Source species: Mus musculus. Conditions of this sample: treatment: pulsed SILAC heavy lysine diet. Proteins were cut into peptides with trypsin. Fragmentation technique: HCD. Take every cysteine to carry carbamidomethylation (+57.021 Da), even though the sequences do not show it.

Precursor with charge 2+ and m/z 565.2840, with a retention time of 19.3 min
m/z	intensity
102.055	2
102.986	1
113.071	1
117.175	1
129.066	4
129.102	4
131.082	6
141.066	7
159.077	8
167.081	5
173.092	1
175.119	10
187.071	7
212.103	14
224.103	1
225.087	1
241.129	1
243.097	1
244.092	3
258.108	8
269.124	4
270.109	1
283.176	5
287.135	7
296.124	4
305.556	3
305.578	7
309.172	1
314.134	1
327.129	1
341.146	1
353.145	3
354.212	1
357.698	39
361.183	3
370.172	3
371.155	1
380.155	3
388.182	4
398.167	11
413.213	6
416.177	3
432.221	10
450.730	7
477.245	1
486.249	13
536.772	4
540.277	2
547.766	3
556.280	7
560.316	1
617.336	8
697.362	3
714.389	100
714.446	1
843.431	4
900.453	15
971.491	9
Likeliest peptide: GTAGEPGKAGER
Confidence: confident, 99%
Mods: none; Elemental formula: C45H76N16O18; Monoisotopic mass: 1128.5523 Da; Precursor mass error: +1.0 ppm; Matched intensity: 87%; Bond coverage: 10 of 11; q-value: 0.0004; Stretches of unproven order: G10-E11
Peaks accounted for:
mz,ion
175.119,y1
361.183,y3
432.221,y4
560.316,y5
617.336,y6
309.172,y6++
714.389,y7
357.698,y7++
843.431,y8
900.453,y9
450.730,y9++
971.491,y10
486.249,y10++
536.772,y11++
159.077,b2
287.135,b4
416.177,b5
697.362,y7-NH3
413.213,y8-H2O++
477.245,y10-H2O++
141.066,b2-H2O
212.103,b3-H2O
269.124,b4-H2O
398.167,b5-H2O
131.082,a2
388.182,a5
556.280,precursor-H2O++
129.066,AG internal
173.092,TA internal
187.071,GE internal
258.108,AGE internal
283.176,PGK internal
341.146,GEPG internal
354.212,PGKA internal
540.277,PGKAGE internal
102.055,immonium E